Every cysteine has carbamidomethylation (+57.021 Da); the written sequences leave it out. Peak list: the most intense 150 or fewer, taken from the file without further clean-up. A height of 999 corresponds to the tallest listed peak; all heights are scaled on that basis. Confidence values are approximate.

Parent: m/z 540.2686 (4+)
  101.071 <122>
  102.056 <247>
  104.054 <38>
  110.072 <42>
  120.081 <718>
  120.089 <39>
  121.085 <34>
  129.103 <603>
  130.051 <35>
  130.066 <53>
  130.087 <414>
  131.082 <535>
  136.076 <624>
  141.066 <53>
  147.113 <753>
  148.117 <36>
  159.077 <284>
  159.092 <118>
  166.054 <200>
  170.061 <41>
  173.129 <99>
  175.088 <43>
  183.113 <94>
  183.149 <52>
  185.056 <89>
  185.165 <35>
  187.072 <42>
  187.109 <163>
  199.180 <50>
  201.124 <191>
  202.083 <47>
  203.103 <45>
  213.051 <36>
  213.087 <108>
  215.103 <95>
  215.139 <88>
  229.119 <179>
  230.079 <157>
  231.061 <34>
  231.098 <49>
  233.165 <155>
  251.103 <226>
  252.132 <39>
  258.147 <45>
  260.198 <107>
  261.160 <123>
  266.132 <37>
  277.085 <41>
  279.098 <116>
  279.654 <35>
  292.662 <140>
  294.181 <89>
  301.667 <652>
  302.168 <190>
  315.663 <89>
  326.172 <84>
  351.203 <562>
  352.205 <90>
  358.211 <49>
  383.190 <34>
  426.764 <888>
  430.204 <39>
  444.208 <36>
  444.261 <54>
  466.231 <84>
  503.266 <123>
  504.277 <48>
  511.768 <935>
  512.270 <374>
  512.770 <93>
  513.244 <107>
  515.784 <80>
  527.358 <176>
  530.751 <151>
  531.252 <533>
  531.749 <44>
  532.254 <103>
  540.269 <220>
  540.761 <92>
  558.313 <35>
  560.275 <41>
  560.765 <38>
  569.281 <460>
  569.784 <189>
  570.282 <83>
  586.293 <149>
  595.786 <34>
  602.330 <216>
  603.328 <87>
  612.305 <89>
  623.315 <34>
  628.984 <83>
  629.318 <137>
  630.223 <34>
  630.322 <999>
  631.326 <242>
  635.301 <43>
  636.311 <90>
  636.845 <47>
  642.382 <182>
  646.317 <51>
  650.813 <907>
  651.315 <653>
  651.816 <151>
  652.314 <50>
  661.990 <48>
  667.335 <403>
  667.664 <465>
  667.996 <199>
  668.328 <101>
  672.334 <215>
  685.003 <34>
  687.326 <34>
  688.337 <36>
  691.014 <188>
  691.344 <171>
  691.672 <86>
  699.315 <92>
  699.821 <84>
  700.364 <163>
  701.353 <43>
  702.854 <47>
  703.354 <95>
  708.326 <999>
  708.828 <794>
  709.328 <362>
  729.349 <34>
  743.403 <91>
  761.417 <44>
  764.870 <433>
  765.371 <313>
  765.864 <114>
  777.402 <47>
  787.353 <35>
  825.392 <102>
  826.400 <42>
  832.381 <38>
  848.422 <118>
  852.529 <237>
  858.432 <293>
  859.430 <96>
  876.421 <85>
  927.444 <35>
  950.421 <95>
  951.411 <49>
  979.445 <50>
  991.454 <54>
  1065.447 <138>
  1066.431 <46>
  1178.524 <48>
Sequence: SADRTVIDYN(+0.98)GERTLDGFK [99%]
Monoisotopic mass: 2157.0338 Da
Mass error: +5.3 ppm
Intensity explained: 70%
Cleavages seen: 14 of 18
Source protein: Protein disulfide-isomerase (P4HB, P07237)
Position in protein: 449-467
Taxon: Homo sapiens
Residues the ladder does not order: G11-L15
Explained peaks:
  147.113 y1
  294.181 y2
  351.203 y3
  466.231 y4
  511.768 y9^2
  569.281 y10^2
  650.813 y11^2
  708.326 y12^2
  764.870 y13^2
  628.984 y16^3
  667.335 y17^3
  691.014 y18^3
  159.077 b2
  430.204 b4
  531.252 b5
  266.132 b5^2
  630.322 b6
  315.663 b6^2
  743.403 b7
  858.432 b8
  129.103 y1-H2O
  130.087 y1-NH3
  560.275 y10-H2O^2
  560.765 y10-NH3^2
  699.315 y12-H2O^2
  141.066 b2-H2O
  513.244 b5-H2O
  612.305 b6-H2O
  131.082 a2
  602.330 a6
  540.269 parent^4
  173.129 int TV-CO
  183.113 int TV-H2O
  187.072 int AD
  201.124 int TV
  215.139 int TL
  229.119 int ID
  251.103 int DY-CO
  279.098 int DY
  102.056 imm. E
  120.081 imm. F
  136.076 imm. Y
  121.085 imm. F M+1
  148.117 y1 M+1
  352.205 y3 M+1
  512.270 y9^2 M+1
  512.770 y9^2 M+2
  532.254 b5 M+1
  569.784 y10^2 M+1
  570.282 y10^2 M+2
  603.328 a6 M+1
  629.318 y16^3 M+1
  631.326 b6 M+1
  651.315 y11^2 M+1
  651.816 y11^2 M+2
  652.314 y11^2 M+3
  667.664 y17^3 M+1
  667.996 y17^3 M+2
  668.328 y17^3 M+3
  691.344 y18^3 M+1
  691.672 y18^3 M+2
  699.821 y12-H2O^2 M+1
  708.828 y12^2 M+1
  709.328 y12^2 M+2
  765.371 y13^2 M+1
  859.430 b8 M+1

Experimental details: The sample was sourced from Homo sapiens. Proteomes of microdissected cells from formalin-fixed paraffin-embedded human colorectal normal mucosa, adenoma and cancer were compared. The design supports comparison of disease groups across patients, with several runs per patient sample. Sample conditions: material: colorectal tissue, microdissected cells (FFPE); clinical group: adenoma. Ions fragmented via HCD.